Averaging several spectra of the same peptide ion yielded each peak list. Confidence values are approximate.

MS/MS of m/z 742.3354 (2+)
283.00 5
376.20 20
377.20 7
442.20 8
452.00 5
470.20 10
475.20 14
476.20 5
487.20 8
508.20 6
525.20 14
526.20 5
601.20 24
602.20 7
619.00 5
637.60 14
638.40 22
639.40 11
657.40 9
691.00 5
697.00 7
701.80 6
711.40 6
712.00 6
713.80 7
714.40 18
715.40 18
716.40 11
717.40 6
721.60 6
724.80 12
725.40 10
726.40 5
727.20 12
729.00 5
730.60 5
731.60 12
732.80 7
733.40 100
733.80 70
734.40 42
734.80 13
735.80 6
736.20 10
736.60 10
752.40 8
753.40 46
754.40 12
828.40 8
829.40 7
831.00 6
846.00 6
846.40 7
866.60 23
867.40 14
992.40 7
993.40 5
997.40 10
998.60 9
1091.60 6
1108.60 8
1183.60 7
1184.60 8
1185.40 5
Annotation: 376.20 y3 +SNR, 475.20 y4 +V, 638.40 y5 +Y, 753.40 y6 +D, 866.60 y7 +I, 997.40 y8 +M, 1183.60 y9 +W, 487.20 b4, 731.60 b6 +MI, 846.40 b7 +D, 1108.60 b9 +YV, 283.00 b3-H2O, 470.20 b4-NH3, 601.20 b5-NH3, 714.40 b6-NH3, 828.40 b7-H2O, 992.40 b8-NH3, 1091.60 b9-NH3, 733.40 precursor-H2O²⁺, 476.20 y4 isotope, 602.20 b5-NH3 isotope, 639.40 y5 isotope, 754.40 y6 isotope, 867.40 y7 isotope, 993.40 b8-NH3 isotope
Candidates:
* QGDWMIDYVSNR [99%]
PTMs: none
Calculated mass: 1482.6562 Da
Bond coverage: 7 of 11
Order taken from the database: Q1-D3, S10-R12

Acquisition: The sample was obtained from Danio rerio. Tandem mass spectra were obtained by CID. Low-resolution MS/MS; allow 0.5 m/z on fragment masses.